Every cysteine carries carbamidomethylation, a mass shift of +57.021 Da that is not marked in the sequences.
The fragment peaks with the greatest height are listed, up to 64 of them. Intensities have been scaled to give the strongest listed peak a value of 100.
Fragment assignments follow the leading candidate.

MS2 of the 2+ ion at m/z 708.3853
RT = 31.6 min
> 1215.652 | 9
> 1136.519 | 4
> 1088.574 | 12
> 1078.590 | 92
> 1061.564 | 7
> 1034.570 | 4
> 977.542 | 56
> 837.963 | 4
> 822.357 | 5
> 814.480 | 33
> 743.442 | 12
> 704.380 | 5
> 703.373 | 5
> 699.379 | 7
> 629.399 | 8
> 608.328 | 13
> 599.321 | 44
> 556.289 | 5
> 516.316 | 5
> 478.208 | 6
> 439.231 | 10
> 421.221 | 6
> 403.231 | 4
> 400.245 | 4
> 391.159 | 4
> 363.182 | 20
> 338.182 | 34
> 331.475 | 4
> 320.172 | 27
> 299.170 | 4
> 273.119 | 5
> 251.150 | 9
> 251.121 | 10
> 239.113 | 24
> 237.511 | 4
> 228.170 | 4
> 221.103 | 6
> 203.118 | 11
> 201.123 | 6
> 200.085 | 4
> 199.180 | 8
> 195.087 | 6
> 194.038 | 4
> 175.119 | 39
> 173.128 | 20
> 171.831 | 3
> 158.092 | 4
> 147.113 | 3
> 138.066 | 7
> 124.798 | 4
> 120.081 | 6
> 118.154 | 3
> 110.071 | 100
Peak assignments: {"y1 +R": 175.119, "y3 +LD": 403.231, "y4 +L": 516.316, "y5 +I": 629.399, "y6 +N": 743.442, "y7 +A": 814.480, "y8 +Y": 977.542, "y9 +T": 1078.590, "y10 +H": 1215.652, "y10^2": 608.328, "b2 +SL": 201.123, "b3 +H": 338.182, "b4 +T": 439.231, "y1-NH3": 158.092, "y2-NH3": 273.119, "y9-NH3": 1061.564, "y10-H2O^2": 599.321, "b3-H2O": 320.172, "b4-H2O": 421.221, "a2": 173.128, "p-H2O^2": 699.379, "internal HT-H2O": 221.103, "internal HT": 239.113, "internal LH": 251.150, "internal ANI": 299.170, "Imm-H": 110.071}
Candidate: SLHTYANILLDR (very strong, 99%)
Modified residues: none | Elemental formula: C63H102N18O19 | Monoisotopic mass: 1414.7569 Da | Precursor error: -0.6 ppm | Matched intensity: 79% | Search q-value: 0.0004

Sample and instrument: The proteins had been digested by trypsin. Spectra were acquired on Q Exactive.